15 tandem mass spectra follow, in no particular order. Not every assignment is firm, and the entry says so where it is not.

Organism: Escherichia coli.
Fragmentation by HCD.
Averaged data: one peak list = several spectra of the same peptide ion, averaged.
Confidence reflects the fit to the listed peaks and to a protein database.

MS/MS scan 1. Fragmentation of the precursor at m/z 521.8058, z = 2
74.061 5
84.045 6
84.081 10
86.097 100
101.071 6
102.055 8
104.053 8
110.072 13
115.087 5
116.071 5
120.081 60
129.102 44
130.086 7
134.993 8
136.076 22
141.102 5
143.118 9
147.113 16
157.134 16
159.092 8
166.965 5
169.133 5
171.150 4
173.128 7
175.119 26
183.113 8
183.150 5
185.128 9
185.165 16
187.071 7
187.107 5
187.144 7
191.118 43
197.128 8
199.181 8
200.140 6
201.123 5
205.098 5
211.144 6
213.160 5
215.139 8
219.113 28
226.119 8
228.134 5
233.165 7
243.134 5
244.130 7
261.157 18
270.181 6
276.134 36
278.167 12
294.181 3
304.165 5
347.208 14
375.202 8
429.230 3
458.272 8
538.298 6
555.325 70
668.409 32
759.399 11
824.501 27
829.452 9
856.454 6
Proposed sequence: AFGVLPPVSR
Chance of being right: 0.99
Species: Escherichia coli
Ions assigned:
m/z 86.097: immonium L/I
m/z 120.081: immonium F
m/z 169.133: internal PV-CO
m/z 175.119: y1
m/z 183.150: internal LP-CO
m/z 185.165: internal VL-CO
m/z 187.107: internal VS
m/z 191.118: a2
m/z 197.128: internal PV
m/z 205.098: internal FG
m/z 211.144: internal LP
m/z 213.160: internal VL
m/z 219.113: b2
m/z 270.181: internal GVL
m/z 276.134: b3
m/z 278.167: y5++
m/z 294.181: internal PPV
m/z 304.165: internal FGV
m/z 347.208: a4
m/z 375.202: b4
m/z 458.272: y4
m/z 538.298: y5-NH3
m/z 555.325: y5
m/z 668.409: y6
m/z 824.501: y8

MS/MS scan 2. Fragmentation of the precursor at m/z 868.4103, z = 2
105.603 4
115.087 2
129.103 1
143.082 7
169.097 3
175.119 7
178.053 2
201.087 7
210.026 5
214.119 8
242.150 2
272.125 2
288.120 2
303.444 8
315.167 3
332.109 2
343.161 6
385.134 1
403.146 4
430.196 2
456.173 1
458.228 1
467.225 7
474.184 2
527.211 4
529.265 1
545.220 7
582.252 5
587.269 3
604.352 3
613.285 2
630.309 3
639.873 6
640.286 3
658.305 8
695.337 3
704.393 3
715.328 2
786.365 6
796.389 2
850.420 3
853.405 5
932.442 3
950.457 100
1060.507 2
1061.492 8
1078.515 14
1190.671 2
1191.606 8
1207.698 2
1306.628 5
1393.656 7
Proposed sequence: AAAESDLQPGTIDYER
Chance of being right: 0.99
Ions assigned:
m/z 115.087: a2
m/z 143.082: b2
m/z 175.119: y1
m/z 201.087: internal AE
m/z 214.119: b3
m/z 242.150: internal LQ
m/z 272.125: internal AAE
m/z 288.120: internal AES
m/z 315.167: a4
m/z 332.109: internal ESD
m/z 343.161: b4
m/z 403.146: internal AESD
m/z 430.196: b5
m/z 467.225: y3
m/z 527.211: b6-H2O
m/z 545.220: b6
m/z 582.252: y4
m/z 630.309: a7
m/z 658.305: b7
m/z 695.337: y5
m/z 786.365: b8
m/z 796.389: y6
m/z 853.405: y7
m/z 932.442: y8-H2O
m/z 950.457: y8
m/z 1060.507: y9-H2O
m/z 1061.492: y9-NH3
m/z 1078.515: y9
m/z 1191.606: y10
m/z 1306.628: y11
m/z 1393.656: y12

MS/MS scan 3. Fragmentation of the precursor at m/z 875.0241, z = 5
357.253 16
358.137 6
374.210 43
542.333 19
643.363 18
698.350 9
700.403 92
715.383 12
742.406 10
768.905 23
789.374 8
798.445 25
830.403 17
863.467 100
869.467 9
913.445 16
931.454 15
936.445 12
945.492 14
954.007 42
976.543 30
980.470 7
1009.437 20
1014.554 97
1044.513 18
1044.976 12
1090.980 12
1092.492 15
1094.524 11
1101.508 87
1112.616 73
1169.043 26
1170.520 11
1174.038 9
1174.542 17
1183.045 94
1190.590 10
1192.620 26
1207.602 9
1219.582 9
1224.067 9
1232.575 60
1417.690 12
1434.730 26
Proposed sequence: ALSQFMLDLHTEQHGYSENYVPYLVN[Deamidated]QDTLYGTGQLPK
Chance of being right: 0.55
Close rivals: ALSQFMLDLHTEQHGYSEN[Deamidated]YVPYLVNQDTLYGTGQLPK, 0.35
Species: Escherichia coli
Ions assigned, assuming the first:
m/z 357.253: y3
m/z 374.210: internal PYL
m/z 542.333: y5
m/z 700.403: y7
m/z 863.467: y8
m/z 936.445: b16++
m/z 945.492: y17-H2O++
m/z 976.543: y9
m/z 1092.492: b19-H2O++
m/z 1101.508: b19++
m/z 1174.038: b20-H2O++
m/z 1174.542: b20-H2O++ isotope
m/z 1183.045: b20++
m/z 1192.620: y11
m/z 1224.067: b21-NH3++
m/z 1232.575: b21++
m/z 1417.690: y13-H2O

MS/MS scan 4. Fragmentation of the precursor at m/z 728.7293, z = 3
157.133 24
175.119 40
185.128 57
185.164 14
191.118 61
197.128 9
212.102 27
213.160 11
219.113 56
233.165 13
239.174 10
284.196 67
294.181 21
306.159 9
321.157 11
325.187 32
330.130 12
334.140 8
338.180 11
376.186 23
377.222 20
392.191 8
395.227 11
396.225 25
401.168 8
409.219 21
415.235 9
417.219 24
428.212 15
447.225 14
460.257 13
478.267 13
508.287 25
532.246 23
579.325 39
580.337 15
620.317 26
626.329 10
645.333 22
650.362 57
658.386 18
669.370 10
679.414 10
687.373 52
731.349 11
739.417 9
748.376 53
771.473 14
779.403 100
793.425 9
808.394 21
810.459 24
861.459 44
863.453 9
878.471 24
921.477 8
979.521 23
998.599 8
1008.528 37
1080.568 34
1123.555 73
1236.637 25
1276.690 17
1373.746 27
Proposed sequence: AIVMPN[Deamidated]LAPPVTTVEAAVAYR
Chance of being right: 0.99
Species: Escherichia coli
Ions assigned:
m/z 157.133: a2
m/z 175.119: y1
m/z 185.128: b2
m/z 185.164: internal IV-CO
m/z 197.128: internal PV
m/z 213.160: internal IV
m/z 284.196: b3
m/z 294.181: internal PPV
m/z 321.157: y2-NH3
m/z 338.180: y2
m/z 392.191: y3-NH3
m/z 395.227: internal PPVT
m/z 409.219: y3
m/z 415.235: b4
m/z 508.287: y4
m/z 579.325: y5
m/z 580.337: y5 isotope
m/z 650.362: y6
m/z 687.373: y13++
m/z 779.403: y7
m/z 793.425: b8-H2O
m/z 878.471: y8
m/z 979.521: y9
m/z 1080.568: y10
m/z 1276.690: y12
m/z 1373.746: y13

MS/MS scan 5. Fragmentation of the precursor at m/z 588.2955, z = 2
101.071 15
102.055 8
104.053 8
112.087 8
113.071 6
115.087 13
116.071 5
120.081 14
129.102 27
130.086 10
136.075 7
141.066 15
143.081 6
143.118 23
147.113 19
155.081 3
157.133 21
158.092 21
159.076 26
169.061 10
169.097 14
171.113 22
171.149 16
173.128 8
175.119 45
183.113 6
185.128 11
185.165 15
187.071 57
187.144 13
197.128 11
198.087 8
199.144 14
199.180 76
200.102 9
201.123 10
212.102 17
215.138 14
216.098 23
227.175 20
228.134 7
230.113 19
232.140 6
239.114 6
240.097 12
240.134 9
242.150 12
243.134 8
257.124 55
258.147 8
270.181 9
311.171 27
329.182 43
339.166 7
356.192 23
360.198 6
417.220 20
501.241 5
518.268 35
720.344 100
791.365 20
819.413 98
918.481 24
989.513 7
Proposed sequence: AN[Deamidated]AVVMATGGAGR
Chance of being right: 0.99
Species: Escherichia coli
Ions assigned:
m/z 104.053: immonium M
m/z 112.087: immonium R-NH3
m/z 143.118: internal AV-CO
m/z 158.092: y1-NH3
m/z 159.076: a2
m/z 169.061: b2-H2O
m/z 171.113: internal AV
m/z 171.149: internal VV-CO
m/z 175.119: y1
m/z 187.071: b2
m/z 198.087: internal TGG-H2O
m/z 199.144: internal VV
m/z 216.098: internal TGG
m/z 230.113: a3
m/z 232.140: y2
m/z 240.097: b3-H2O
m/z 270.181: internal AVV
m/z 339.166: b4-H2O
m/z 360.198: y4
m/z 417.220: y5
m/z 501.241: y6-NH3
m/z 518.268: y6
m/z 720.344: y8
m/z 819.413: y9
m/z 918.481: y10
m/z 989.513: y11

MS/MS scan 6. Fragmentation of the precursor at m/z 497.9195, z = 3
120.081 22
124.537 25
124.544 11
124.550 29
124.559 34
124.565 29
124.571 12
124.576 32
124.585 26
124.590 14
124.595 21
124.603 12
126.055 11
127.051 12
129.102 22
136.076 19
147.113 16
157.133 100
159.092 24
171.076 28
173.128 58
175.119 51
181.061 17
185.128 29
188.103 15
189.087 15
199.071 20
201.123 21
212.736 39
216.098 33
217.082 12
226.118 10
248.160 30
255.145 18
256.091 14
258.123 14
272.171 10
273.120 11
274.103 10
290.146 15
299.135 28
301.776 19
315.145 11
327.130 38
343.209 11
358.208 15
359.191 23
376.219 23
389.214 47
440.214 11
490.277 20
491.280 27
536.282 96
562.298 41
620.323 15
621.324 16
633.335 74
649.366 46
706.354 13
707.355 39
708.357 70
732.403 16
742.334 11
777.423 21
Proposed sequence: ALNTSDGTVAWQTK
Chance of being right: 0.99
Species: Escherichia coli
Ions assigned:
m/z 124.585: y2++
m/z 129.102: y1-H2O
m/z 147.113: y1
m/z 157.133: a2
m/z 159.092: immonium W
m/z 185.128: b2
m/z 248.160: y2
m/z 256.091: internal DGT-H2O
m/z 274.103: internal DGT
m/z 358.208: y3-H2O
m/z 359.191: y3-NH3
m/z 376.219: y3
m/z 562.298: y4
m/z 633.335: y5
m/z 732.403: y6
m/z 742.334: b8-H2O

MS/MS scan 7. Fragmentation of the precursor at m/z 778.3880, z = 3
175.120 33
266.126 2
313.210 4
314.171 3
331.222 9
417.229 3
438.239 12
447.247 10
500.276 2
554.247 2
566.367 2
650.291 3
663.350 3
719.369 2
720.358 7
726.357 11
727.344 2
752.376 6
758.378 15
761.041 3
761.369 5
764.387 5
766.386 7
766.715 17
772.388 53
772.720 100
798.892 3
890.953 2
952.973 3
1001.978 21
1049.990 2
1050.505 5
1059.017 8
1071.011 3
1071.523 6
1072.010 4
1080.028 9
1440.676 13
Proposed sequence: AGSYRDQITYVADRPGHDRR
Chance of being right: 0.90
Ions assigned:
m/z 175.120: y1
m/z 313.210: y2-H2O
m/z 331.222: y2
m/z 438.239: y7-H2O++
m/z 447.247: y7++
m/z 650.291: b6
m/z 719.369: y6-H2O
m/z 720.358: y6-NH3
m/z 772.388: precursor-H2O+++
m/z 772.720: precursor-NH3+++
m/z 798.892: b14++
m/z 890.953: y15-H2O++
m/z 1001.978: b18++
m/z 1071.011: b19-H2O++
m/z 1071.523: b19-NH3++
m/z 1072.010: b19-NH3++ isotope
m/z 1080.028: b19++
m/z 1440.676: b13

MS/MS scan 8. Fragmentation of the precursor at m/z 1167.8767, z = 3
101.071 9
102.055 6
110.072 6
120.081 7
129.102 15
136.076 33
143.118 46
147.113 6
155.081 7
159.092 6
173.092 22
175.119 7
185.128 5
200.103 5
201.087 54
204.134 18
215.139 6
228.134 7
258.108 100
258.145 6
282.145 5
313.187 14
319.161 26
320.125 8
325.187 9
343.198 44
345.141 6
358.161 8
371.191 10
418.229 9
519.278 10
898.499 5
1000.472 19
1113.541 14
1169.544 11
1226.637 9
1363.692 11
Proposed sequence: AEGISSYYDELIEMTSYWHLLGEGTHTVN[Deamidated]GK
Chance of being right: 0.90
Species: Escherichia coli
Ions assigned:
m/z 102.055: immonium E
m/z 110.072: immonium H
m/z 129.102: y1-H2O
m/z 136.076: immonium Y
m/z 147.113: y1
m/z 159.092: immonium W
m/z 173.092: a2
m/z 201.087: b2
m/z 204.134: y2
m/z 258.108: b3
m/z 258.145: internal GIS
m/z 319.161: y3
m/z 320.125: internal MTS
m/z 343.198: a4
m/z 345.141: internal GEGT
m/z 358.161: internal DEL
m/z 371.191: b4
m/z 418.229: y4
m/z 519.278: y5
m/z 1000.472: y10
m/z 1226.637: y12
m/z 1363.692: y13

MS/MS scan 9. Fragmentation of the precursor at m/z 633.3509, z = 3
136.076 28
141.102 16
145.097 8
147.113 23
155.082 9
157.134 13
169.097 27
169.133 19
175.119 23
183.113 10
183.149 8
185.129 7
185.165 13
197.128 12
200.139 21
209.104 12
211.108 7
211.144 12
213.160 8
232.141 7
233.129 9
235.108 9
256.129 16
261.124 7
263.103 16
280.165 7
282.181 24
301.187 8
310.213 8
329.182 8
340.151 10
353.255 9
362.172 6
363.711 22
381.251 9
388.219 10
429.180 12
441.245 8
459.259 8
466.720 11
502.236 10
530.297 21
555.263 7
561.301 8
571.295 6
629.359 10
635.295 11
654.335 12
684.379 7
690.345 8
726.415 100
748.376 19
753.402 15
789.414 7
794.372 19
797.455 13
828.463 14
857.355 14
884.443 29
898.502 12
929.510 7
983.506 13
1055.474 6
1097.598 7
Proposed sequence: AKPYTAPVTATAPVAASGPK
Chance of being right: 0.99
Ions assigned:
m/z 136.076: immonium Y
m/z 147.113: y1
m/z 183.113: b2-NH3
m/z 200.139: b2
m/z 280.165: b3-NH3
m/z 301.187: y3
m/z 329.182: internal VAAS
m/z 362.172: internal PYT
m/z 363.711: y8++
m/z 388.219: y4
m/z 441.245: y5-H2O
m/z 459.259: y5
m/z 530.297: y6
m/z 561.301: b5
m/z 629.359: y7
m/z 726.415: y8
m/z 797.455: y9
m/z 828.463: b8
m/z 898.502: y10
m/z 929.510: b9

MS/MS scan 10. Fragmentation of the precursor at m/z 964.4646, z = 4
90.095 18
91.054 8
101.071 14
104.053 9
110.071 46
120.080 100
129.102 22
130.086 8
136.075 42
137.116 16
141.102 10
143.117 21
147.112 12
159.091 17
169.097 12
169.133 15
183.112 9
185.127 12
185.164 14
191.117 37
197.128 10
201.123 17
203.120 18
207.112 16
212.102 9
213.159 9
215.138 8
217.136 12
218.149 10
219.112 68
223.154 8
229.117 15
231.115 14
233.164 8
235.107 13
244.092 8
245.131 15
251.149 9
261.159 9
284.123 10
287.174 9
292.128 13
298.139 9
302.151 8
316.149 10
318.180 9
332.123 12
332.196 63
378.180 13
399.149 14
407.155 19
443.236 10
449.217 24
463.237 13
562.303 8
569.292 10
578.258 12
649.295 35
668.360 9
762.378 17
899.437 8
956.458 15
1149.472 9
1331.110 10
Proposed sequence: AFIMVLDSFGIGATEDAERFGDVGADTLGHIAEACAKG
Chance of being right: 0.90
Species: Escherichia coli
Ions assigned:
m/z 104.053: immonium M
m/z 110.071: immonium H
m/z 120.080: immonium F
m/z 185.127: internal IA
m/z 185.164: internal VL-CO
m/z 191.117: a2
m/z 197.128: internal TL-H2O
m/z 201.123: internal LD-CO
m/z 203.120: internal MV-CO
m/z 207.112: internal SF-CO
m/z 213.159: internal VL
m/z 215.138: internal TL
m/z 217.136: internal IM-CO
m/z 219.112: b2
m/z 223.154: internal HI-CO
m/z 229.117: internal LD
m/z 231.115: internal MV
m/z 233.164: internal FI-CO
m/z 235.107: internal SF
m/z 244.092: internal GAD
m/z 245.131: internal IM
m/z 251.149: internal HI
m/z 261.159: internal FI
m/z 292.128: internal SFG
m/z 316.149: y7-H2O++
m/z 318.180: internal FGI
m/z 332.196: b3
m/z 378.180: y4
m/z 407.155: internal DSFG
m/z 449.217: y5
m/z 463.237: b4
m/z 562.303: b5
m/z 578.258: y6
m/z 649.295: y7
m/z 762.378: y8
m/z 899.437: y9
m/z 956.458: y10
m/z 1331.110: y27++

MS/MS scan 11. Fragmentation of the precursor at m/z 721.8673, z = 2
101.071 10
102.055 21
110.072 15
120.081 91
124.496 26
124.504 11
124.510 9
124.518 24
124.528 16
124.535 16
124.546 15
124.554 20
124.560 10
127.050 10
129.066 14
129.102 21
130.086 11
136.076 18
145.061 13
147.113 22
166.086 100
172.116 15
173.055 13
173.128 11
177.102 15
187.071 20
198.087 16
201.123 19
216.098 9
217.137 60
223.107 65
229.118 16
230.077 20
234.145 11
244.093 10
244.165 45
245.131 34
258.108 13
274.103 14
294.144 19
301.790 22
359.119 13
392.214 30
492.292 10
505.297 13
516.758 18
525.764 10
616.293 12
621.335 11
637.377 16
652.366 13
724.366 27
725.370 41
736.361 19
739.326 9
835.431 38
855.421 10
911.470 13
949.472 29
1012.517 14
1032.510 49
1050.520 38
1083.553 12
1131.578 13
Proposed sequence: AGLLHEDVNTVAGF
Chance of being right: 0.99
Species: Escherichia coli
Ions assigned:
m/z 101.071: a2
m/z 102.055: immonium E
m/z 110.072: immonium H
m/z 120.081: immonium F
m/z 129.066: b2
m/z 166.086: y1
m/z 223.107: y2
m/z 294.144: y3
m/z 492.292: b5
m/z 516.758: b10-H2O++
m/z 525.764: b10++
m/z 621.335: b6
m/z 736.361: b7
m/z 835.431: b8
m/z 949.472: b9
m/z 1032.510: b10-H2O
m/z 1050.520: b10
m/z 1131.578: b11-H2O

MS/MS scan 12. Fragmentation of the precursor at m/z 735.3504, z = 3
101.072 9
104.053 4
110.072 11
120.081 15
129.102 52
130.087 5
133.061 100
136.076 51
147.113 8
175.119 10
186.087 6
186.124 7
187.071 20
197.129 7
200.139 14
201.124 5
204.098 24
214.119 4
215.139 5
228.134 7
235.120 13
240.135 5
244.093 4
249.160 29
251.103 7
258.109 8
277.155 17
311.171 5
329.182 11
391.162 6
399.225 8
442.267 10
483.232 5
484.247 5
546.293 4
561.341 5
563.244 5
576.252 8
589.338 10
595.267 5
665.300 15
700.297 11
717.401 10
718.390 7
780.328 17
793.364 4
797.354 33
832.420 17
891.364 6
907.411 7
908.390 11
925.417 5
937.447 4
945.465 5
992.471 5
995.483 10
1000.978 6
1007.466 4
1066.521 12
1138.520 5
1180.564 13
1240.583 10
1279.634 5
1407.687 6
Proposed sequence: AKELFGADYANVQPHSGSQAN
Chance of being right: 0.99
Species: Escherichia coli
Ions assigned:
m/z 101.072: immonium Q
m/z 110.072: immonium H
m/z 120.081: immonium F
m/z 133.061: y1
m/z 136.076: immonium Y
m/z 186.087: y2-H2O
m/z 186.124: internal NV-CO
m/z 187.071: y2-NH3
m/z 200.139: b2
m/z 204.098: y2
m/z 214.119: internal NV
m/z 228.134: internal VQ
m/z 235.120: internal PH
m/z 244.093: internal GAD
m/z 311.171: b3-H2O
m/z 329.182: b3
m/z 391.162: internal FGAD
m/z 442.267: b4
m/z 561.341: a5
m/z 563.244: y6
m/z 589.338: b5
m/z 700.297: y7
m/z 780.328: y8-NH3
m/z 797.354: y8
m/z 832.420: b8
m/z 908.390: y9-NH3
m/z 925.417: y9
m/z 992.471: b19-NH3++
m/z 995.483: b9
m/z 1000.978: b19++
m/z 1066.521: b10
m/z 1138.520: y11
m/z 1180.564: b11
m/z 1279.634: b12
m/z 1407.687: b13

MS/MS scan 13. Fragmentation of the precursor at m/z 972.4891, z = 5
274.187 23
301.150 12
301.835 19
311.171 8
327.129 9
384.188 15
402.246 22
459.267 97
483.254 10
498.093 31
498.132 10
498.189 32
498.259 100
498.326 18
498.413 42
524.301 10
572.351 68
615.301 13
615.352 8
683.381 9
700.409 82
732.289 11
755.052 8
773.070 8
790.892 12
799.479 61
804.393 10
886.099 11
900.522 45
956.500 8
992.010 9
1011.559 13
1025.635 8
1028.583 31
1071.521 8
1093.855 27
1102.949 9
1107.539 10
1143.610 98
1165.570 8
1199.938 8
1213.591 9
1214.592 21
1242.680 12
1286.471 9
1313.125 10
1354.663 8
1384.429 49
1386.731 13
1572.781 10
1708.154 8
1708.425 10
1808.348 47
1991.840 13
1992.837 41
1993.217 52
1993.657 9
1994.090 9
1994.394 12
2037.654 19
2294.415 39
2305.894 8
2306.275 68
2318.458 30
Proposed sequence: ALSLSSAAALADTTTVN[Deamidated]GGTVHFKGEVVN[Deamidated]AAC[Carbamidomethyl]AVDAGSVDQTVQLGQVR
Chance of being right: 0.90
Ions assigned:
m/z 274.187: y2
m/z 301.150: internal SAAA
m/z 402.246: y3
m/z 459.267: y4
m/z 572.351: y5
m/z 700.409: y6
m/z 799.479: y7
m/z 900.522: y8
m/z 1011.559: y9-NH3
m/z 1028.583: y9
m/z 1071.521: y21-H2O++
m/z 1143.610: y10
m/z 1242.680: y11
m/z 1386.731: y13

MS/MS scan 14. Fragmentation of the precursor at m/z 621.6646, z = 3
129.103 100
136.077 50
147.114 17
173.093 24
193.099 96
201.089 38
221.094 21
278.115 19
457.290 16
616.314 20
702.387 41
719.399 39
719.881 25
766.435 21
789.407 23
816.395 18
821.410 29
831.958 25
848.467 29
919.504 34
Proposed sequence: AEMKAEGVKAEVYGRPK
Chance of being right: 0.99
Species: Escherichia coli
Ions assigned:
m/z 129.103: y1-H2O
m/z 136.077: immonium Y
m/z 147.114: y1
m/z 173.093: a2
m/z 193.099: internal YG-CO
m/z 201.089: b2
m/z 221.094: internal YG
m/z 457.290: y4
m/z 702.387: y13++
m/z 766.435: y14++
m/z 816.395: b8
m/z 831.958: y15++
m/z 848.467: y7
m/z 919.504: y8

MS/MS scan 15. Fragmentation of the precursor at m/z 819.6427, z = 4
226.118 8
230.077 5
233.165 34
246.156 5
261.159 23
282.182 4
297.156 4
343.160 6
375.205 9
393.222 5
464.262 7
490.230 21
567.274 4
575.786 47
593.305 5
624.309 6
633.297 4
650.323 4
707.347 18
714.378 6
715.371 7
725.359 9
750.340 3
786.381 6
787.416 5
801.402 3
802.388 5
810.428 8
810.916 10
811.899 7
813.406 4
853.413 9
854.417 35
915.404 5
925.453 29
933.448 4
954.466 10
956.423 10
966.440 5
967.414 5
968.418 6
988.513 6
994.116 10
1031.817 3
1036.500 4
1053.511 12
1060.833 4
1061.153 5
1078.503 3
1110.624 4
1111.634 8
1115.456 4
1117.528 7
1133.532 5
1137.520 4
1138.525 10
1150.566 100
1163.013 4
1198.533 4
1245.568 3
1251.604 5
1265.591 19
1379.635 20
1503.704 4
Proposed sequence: AETYTGGLKYDANN[Deamidated]IYLAAQYTQTYNATR
Chance of being right: 0.45
Close rivals: AETYTGGLKYDAN[Deamidated]NIYLAAQYTQTYNATR, 0.45
Species: Escherichia coli
Ions assigned, assuming the first:
m/z 624.309: y5
m/z 707.347: y6-H2O
m/z 725.359: y6
m/z 750.340: b14++
m/z 853.413: y7
m/z 954.466: y8
m/z 1117.528: y9
m/z 1245.568: y10